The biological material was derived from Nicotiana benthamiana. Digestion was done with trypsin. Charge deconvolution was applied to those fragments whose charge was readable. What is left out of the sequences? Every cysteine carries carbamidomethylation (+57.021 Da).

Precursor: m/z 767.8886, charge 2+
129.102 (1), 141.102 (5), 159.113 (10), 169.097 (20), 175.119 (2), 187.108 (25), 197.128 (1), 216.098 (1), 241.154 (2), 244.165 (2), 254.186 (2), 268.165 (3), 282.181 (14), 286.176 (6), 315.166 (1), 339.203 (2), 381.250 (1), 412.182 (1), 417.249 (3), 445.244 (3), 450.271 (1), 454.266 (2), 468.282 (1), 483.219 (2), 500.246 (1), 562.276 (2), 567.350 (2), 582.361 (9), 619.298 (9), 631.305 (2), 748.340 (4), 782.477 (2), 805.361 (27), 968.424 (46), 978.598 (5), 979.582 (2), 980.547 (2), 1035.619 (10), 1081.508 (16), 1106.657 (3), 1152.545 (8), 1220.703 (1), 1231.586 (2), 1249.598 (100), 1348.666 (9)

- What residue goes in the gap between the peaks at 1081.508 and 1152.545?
  Difference 71.037, in line with alanine (A) (residue mass 71.037).

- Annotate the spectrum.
  y1 (175.12), y5 (562.28), y6 (619.30), y7 (748.34), y8 (805.36), y9 (968.42), y10 (1081.51), y11 (1152.55), y12 (1249.60), y13 (1348.67), b2 (187.11), b3 (286.18), b5 (454.27), b6 (567.35), y12-18 (1231.59), b2-18 (169.10), b3-18 (268.17), a2 (159.11), int. VP (197.13), int. PAI (282.18), int. VPAI (381.25), int. PAIY (445.24), int. PAIYGE (631.31)

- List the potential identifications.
  SVVPAIYGEGGGCLR
Conf.: very high

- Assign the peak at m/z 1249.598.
  m/z 1249.598, ion y12, the last 12 residues (PAIYGEGGGCLR), charge 1+.

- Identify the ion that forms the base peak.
  m/z 1249.598 is due to y12, that is, the last 12 residues (PAIYGEGGGCLR), charge 1+.

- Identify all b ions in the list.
  b2, b3, b5 and b6.

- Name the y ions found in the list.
  y1, y5, y6, y7, y8, y9, y10, y11, y12 and y13.